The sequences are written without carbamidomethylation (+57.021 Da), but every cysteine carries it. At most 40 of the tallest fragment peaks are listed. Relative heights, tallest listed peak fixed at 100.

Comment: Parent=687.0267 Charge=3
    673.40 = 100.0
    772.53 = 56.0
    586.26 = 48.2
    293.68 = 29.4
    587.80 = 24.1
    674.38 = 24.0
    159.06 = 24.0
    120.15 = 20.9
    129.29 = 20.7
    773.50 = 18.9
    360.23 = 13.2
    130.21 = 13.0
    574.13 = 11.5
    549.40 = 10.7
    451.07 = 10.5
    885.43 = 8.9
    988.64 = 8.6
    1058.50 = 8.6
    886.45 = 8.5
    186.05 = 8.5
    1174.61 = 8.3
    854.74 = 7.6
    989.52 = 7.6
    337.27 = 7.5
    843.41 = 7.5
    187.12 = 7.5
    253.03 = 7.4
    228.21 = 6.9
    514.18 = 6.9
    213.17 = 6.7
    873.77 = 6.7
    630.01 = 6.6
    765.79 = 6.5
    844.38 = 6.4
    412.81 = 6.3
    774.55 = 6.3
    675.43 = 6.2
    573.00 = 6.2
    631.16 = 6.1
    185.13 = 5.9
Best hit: VKEGQAFIDWLVSPEGQR (probable, 90%)
Molecular formula: C93H143N25O28; Theoretical neutral mass: 2058.0534 Da; Precursor mass error: +2.3 ppm; Bond coverage: 7 of 17; Neutral mass: 2058.058 Da; Order not fixed by the main ion series: V1-K2, E3-D9, P14-E15, G16-R18
Ion assignments:
    673.40 = 100.0 y6+
    772.53 = 56.0 y7+
    586.26 = 48.2 y5+
    293.68 = 29.4 y5++
    587.80 = 24.1 b10++
    674.38 = 24.0 y6+ iso1
    159.06 = 24.0 imm W
    120.15 = 20.9 imm F
    129.29 = 20.7 n/a
    773.50 = 18.9 y7+ iso1
    360.23 = 13.2 y3+
    130.21 = 13.0 n/a
    574.13 = 11.5 n/a
    549.40 = 10.7 n/a
    451.07 = 10.5 n/a
    885.43 = 8.9 y8+
    988.64 = 8.6 b9+
    1058.50 = 8.6 n/a
    886.45 = 8.5 n/a
    186.05 = 8.5 n/a
    1174.61 = 8.3 b10+
    854.74 = 7.6 n/a
    989.52 = 7.6 n/a
    337.27 = 7.5 y6++
    843.41 = 7.5 n/a
    187.12 = 7.5 n/a
    253.03 = 7.4 n/a
    228.21 = 6.9 b2+
    514.18 = 6.9 n/a
    213.17 = 6.7 n/a
    873.77 = 6.7 n/a
    630.01 = 6.6 n/a
    765.79 = 6.5 n/a
    844.38 = 6.4 n/a
    412.81 = 6.3 n/a
    774.55 = 6.3 n/a
    675.43 = 6.2 n/a
    573.00 = 6.2 n/a
    631.16 = 6.1 n/a
    185.13 = 5.9 n/a

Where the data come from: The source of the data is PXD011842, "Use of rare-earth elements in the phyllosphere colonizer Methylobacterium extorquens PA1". Organism(s): Methylorubrum extorquens PA1. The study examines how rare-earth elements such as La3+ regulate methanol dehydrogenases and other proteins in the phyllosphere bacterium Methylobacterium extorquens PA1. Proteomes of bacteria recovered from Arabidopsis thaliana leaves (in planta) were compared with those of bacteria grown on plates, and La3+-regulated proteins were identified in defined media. The sample: strain: PA1; material: bacterial cells. The protease used was trypsin. The instrument was Orbitrap Fusion, and the fragmentation method was HCD. Fragments were measured at unit resolution, so match them within 0.5 m/z.